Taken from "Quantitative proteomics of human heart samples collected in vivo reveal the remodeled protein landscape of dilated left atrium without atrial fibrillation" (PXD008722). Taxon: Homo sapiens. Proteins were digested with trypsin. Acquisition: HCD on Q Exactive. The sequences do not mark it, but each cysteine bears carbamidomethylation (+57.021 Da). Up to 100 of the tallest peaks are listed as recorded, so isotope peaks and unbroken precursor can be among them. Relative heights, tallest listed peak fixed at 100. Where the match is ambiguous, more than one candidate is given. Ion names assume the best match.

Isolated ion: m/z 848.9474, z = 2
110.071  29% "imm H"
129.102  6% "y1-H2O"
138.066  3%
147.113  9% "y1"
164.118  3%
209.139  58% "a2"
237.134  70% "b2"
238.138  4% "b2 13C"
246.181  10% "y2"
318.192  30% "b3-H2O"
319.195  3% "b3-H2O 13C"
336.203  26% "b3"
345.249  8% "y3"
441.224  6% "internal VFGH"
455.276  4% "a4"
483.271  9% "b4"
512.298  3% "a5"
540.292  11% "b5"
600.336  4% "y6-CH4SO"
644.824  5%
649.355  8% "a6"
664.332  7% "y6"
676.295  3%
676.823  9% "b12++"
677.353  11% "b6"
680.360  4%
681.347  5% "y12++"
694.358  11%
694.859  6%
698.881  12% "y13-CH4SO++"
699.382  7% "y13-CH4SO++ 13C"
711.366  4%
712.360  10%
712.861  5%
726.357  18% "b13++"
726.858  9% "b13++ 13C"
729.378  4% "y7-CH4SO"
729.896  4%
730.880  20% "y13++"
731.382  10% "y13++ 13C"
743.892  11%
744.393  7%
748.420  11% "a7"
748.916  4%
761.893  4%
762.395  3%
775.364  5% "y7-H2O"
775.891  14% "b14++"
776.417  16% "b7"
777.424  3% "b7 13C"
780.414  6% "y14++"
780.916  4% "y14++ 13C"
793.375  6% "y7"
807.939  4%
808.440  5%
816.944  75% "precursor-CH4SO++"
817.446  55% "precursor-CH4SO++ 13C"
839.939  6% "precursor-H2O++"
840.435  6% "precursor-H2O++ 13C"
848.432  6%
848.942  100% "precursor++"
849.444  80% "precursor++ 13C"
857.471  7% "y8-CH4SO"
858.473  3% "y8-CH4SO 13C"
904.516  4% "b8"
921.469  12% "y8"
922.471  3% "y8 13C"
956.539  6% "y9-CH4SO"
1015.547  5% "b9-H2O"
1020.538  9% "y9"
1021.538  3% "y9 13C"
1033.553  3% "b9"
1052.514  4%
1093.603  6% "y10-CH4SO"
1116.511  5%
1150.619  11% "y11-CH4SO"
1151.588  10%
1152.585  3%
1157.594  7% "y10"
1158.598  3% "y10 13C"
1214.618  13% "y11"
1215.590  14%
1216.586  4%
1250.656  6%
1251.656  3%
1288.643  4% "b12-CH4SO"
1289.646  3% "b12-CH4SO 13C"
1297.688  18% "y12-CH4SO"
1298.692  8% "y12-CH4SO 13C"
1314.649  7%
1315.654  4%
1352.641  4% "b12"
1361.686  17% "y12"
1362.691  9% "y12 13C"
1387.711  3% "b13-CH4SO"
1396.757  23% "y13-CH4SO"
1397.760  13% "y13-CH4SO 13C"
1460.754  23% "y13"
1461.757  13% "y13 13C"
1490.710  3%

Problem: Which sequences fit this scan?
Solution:
* HVVFGHVKEGM[+15.9949]DVVK: 99%

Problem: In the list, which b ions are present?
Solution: b2, b3, b4, b5, b6, b7, b8, b9, b12, b13 and b14.

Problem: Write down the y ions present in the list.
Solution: y1, y2, y3, y6, y7, y8, y9, y10, y11, y12, y13 and y14.